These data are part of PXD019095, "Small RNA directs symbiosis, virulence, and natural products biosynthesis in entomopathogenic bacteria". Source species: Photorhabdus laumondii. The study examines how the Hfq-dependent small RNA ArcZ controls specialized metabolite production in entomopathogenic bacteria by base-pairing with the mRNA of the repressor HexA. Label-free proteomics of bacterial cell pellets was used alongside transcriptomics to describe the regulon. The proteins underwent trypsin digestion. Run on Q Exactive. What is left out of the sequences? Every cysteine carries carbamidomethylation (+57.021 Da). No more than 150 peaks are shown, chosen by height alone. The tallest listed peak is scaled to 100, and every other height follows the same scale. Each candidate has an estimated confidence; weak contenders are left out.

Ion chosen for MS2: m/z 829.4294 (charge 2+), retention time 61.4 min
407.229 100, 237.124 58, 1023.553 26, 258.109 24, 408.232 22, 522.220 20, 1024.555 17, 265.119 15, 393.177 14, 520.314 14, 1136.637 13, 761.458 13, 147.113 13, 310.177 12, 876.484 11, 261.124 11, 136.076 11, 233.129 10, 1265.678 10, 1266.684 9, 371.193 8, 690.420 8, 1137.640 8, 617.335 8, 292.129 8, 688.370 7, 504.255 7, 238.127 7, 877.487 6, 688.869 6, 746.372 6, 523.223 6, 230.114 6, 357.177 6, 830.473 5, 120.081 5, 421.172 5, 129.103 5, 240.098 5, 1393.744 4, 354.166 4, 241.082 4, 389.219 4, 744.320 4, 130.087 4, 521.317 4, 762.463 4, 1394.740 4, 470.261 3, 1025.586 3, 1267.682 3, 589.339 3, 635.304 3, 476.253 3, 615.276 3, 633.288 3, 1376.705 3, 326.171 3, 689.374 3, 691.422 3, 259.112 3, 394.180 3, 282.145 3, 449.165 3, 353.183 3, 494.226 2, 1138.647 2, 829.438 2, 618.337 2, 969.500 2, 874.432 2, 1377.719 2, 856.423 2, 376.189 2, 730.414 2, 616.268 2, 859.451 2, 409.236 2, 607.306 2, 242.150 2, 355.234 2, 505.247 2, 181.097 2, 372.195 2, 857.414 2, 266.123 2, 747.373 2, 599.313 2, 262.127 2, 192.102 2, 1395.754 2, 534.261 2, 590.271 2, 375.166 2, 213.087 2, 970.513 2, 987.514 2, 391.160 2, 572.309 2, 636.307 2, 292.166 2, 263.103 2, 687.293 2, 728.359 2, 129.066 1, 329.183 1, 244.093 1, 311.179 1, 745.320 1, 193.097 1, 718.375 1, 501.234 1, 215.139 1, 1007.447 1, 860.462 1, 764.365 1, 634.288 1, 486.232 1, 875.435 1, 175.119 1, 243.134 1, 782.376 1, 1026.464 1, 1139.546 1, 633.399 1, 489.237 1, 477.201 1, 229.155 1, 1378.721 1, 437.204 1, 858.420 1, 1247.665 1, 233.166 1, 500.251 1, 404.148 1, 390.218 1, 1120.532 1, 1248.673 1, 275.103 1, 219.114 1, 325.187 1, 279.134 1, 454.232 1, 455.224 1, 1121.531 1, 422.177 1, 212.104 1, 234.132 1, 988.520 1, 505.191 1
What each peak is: 147.113 [y1], 310.177 [y2], 407.229 [y3], 520.314 [y4], 633.399 [y5], 690.420 [y6], 761.458 [y7], 876.484 [y8], 1023.553 [y9], 1136.637 [y10], 1265.678 [y11], 1393.744 [y12], 265.119 [b2], 393.177 [b3], 522.220 [b4], 635.304 [b5], 782.376 [b6], 129.103 [y1-H2O], 130.087 [y1-NH3], 292.166 [y2-H2O], 389.219 [y3-H2O], 859.451 [y8-NH3], 1247.665 [y11-H2O], 1376.705 [y12-NH3], 688.370 [y12-H2O²⁺], 375.166 [b3-H2O], 505.191 [b4-NH3], 764.365 [b6-H2O], 1007.447 [b9-H2O], 1120.532 [b10-H2O], 237.124 [a2], 494.226 [a4], 607.306 [a5], 829.438 [precursor²⁺], 129.066 [AG internal], 215.139 [EI-CO internal], 230.114 [QE-CO internal], 233.129 [PY-CO internal], 240.098 [QE-H2O internal], 242.150 [AGL internal], 243.134 [EI internal], 244.093 [DAG internal], 258.109 [QE internal], 261.124 [PY internal], 263.103 [FD internal], 292.129 [YQ internal], 353.183 [QEI-H2O internal], 355.234 [AGLI internal], 357.177 [DAGL internal], 371.193 [QEI internal], 376.189 [IFD internal], 391.160 [FDAG internal], 421.172 [YQE internal], 534.261 [YQEI internal], 120.081 [immonium F], 136.076 [immonium Y], 234.132 [PY-CO internal isotope], 238.127 [a2 isotope], 259.112 [QE internal isotope], 262.127 [PY internal isotope], 266.123 [b2 isotope], 311.179 [y2 isotope], 372.195 [QEI internal isotope], 390.218 [y3-H2O isotope], 394.180 [b3 isotope], 408.232 [y3 isotope], 409.236 [y3 2nd isotope], 422.177 [YQE internal isotope], 521.317 [y4 isotope], 523.223 [b4 isotope], 636.307 [b5 isotope], 688.869 [y12-H2O²⁺ isotope], 689.374 [y12-H2O²⁺ 2nd isotope], 691.422 [y6 isotope], 762.463 [y7 isotope], 860.462 [y8-NH3 isotope], 877.487 [y8 isotope], 1024.555 [y9 isotope], 1121.531 [b10-H2O isotope], 1137.640 [y10 isotope], 1138.647 [y10 2nd isotope], 1248.673 [y11-H2O isotope], 1266.684 [y11 isotope], 1267.682 [y11 2nd isotope], 1377.719 [y12-NH3 isotope], 1378.721 [y12-NH3 2nd isotope], 1394.740 [y12 isotope], 1395.754 [y12 2nd isotope]
Proposed peptides:
1. TYQEIFDAGLIPYK: very strong, 99%
Molecular formula: C79H116N16O23
Monoisotopic mass: 1656.8399 Da
Mass error: +2.6 ppm
Intensity explained: 83%
Bonds covered: 12 of 13
Protein: Pyocin immunity protein (GPY51_15740, A0A6L9JR32)
Location: 15-28
Organism: Photorhabdus laumondii
Precursor neutral mass: 1656.844 Da